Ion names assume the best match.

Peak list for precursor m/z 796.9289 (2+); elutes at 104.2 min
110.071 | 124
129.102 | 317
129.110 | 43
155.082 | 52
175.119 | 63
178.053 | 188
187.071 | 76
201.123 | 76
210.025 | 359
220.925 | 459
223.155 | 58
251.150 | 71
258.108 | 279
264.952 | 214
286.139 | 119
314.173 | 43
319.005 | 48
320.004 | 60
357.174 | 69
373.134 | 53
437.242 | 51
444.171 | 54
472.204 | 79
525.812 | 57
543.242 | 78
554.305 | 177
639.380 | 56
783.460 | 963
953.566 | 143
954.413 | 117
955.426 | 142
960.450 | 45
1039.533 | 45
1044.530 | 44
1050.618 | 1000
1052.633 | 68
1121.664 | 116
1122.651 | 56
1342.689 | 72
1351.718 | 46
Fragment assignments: 1050.618 y10, 783.460 y7, 129.102 y1-H2O, 258.108 GEA internal, 953.566 y9, 286.139 b3, 1121.664 y11, 472.204 b5, 543.242 b6, 201.123 SL internal, 187.071 b2, 357.174 VGEA internal, 525.812 y10++, 155.082 PG internal, 437.242 PPLE internal
Rank 1: ADVGEAPGLPPLESLK (prob. 0.90)
Formula: C71H117N17O24 | Monoisotopic mass: 1591.8457 Da | Precursor error: -1.6 ppm | Cleavages seen: 6 of 15 | Protein match: ABC transporter substrate-binding protein (PA2377, Q9I1A2) | Position in protein: 345-360 | Species: Pseudomonas aeruginosa | Measured neutral mass: 1591.843 Da | Stretches of unproven order: A1-D2, G4-E5, G8-L9, P10-K16

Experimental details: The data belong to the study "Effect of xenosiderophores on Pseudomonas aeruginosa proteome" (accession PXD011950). Species sampled: Pseudomonas aeruginosa PAO1. Recorded for this sample: strain: PAO1; material: cell lysate; medium: iron-starvation medium. Proteolysis was carried out with trypsin. The spectra were recorded on Q Exactive.